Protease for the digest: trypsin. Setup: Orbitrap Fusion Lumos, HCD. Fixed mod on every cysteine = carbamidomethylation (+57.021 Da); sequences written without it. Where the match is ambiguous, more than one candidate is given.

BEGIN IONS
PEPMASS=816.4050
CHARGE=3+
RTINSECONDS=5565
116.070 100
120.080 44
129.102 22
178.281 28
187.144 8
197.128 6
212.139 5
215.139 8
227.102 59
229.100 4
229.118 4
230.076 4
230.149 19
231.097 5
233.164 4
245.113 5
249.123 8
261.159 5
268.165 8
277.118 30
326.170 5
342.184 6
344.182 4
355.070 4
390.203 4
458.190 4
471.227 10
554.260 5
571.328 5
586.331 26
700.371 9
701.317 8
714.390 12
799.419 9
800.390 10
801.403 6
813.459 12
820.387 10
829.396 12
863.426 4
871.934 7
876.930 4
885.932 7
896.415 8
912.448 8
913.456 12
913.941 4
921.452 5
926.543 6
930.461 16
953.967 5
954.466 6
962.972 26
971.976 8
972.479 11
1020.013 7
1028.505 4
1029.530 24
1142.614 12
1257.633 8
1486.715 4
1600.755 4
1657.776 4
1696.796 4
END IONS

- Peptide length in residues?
  23 residues long.

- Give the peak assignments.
  116.070 is y1, 227.102 is y2-H2O, 120.080 is imm(F), 277.118 is internal FE, 962.972 is b19-H2O²⁺, 1029.530 is b9, 230.149 is b2, 930.461 is b8, 829.396 is b16²⁺, 1142.614 is b10, 972.479 is b19²⁺+i, 820.387 is b16-H2O²⁺, 471.227 is internal PMLE, 700.371 is b6, 249.123 is internal FE-CO, 215.139 is internal TI, 1257.633 is b11, 912.448 is b8-H2O, 971.976 is b19²⁺, 187.144 is internal TI-CO, 701.317 is internal PMLETE, 885.932 is b17²⁺, 1020.013 is b20-NH3²⁺, 197.128 is internal TI-H2O, 342.184 is internal PML, 245.113 is y2, 261.159 is internal IF, 212.139 is b2-H2O, 921.452 is b18²⁺, 326.170 is internal LET-H2O, 231.097 is internal ET, 571.328 is b5, 1657.776 is b16, 1600.755 is b15, 233.164 is internal IF-CO, 1486.715 is b13, 229.100 is internal PM, 876.930 is b17-H2O²⁺, 458.190 is internal LDND, 230.076 is internal DN, 344.182 is internal LET, 229.118 is internal EV, 390.203 is internal IFE

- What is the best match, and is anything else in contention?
  TKPMLETEVLDNDGGGLATIFEP
Probability: 0.99